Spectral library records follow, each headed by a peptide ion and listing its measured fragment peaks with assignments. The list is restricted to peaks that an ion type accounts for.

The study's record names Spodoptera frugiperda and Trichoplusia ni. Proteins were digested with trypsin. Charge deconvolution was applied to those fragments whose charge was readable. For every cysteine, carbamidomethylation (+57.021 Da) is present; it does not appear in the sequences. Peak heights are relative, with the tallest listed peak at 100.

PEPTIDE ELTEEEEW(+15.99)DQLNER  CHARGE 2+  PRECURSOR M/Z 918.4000
175.119,"22.9" "y1"
215.139,"31.6" "a2"
225.124,"10.5" "b2-18"
243.134,"13.4" "b2"
326.169,"17.3" "b3-18"
360.140,"12.4" "int TEE"
388.136,"11.5" "int EEE"
418.204,"15.6" "y3"
531.287,"10.7" "y4"
659.348,"37.7" "y5"
774.376,"14.3" "y6"
958.438,"100.0" "y7-18"
976.447,"19.6" "y7"
1105.490,"18.9" "y8"
1234.533,"18.6" "y9"
1363.580,"14.1" "y10"
Certainty: 0.90

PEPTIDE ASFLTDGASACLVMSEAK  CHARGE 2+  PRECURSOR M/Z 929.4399
120.081,"100.0" "F immonium"
129.102,"12.8" "y1-18"
147.113,"11.1" "y1"
197.129,"8.3" "int LT-18"
201.123,"9.7" "y2-17"
215.139,"16.0" "int LT"
216.098,"16.5" "int GAS"
218.150,"16.0" "y2"
233.165,"10.7" "int FL-28"
235.106,"7.0" "int SF"
261.160,"7.5" "int FL"
288.135,"68.7" "b3-18"
306.145,"26.5" "b3"
329.181,"8.7" "y3-18"
434.226,"17.0" "y4"
565.265,"26.0" "y5"
664.332,"13.3" "y6"
937.455,"10.6" "y8"
1008.495,"13.4" "y9"
1095.516,"22.8" "y10"
1223.575,"20.1" "y12"
1338.607,"15.6" "y13"
1439.658,"10.0" "y14"
Certainty: 0.99

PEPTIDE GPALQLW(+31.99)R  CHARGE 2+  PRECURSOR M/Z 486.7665
127.087,"83.7" "a2"
141.102,"16.2" "int PA-28"
155.081,"100.0" "b2"
158.092,"10.1" "y1-17"
169.097,"18.3" "int PA"
175.119,"78.1" "y1"
198.123,"13.5" "a3"
226.118,"70.7" "b3"
242.150,"10.9" "int LQ"
313.186,"9.7" "int ALQ"
376.160,"29.3" "y2-17"
393.187,"10.4" "y2"
489.244,"11.2" "y3-17"
506.271,"35.6" "y3"
616.318,"9.5" "y4-18"
617.304,"17.9" "y4-17"
634.329,"73.5" "y4"
747.413,"64.5" "y5"
818.450,"69.5" "y6"
Certainty: 0.90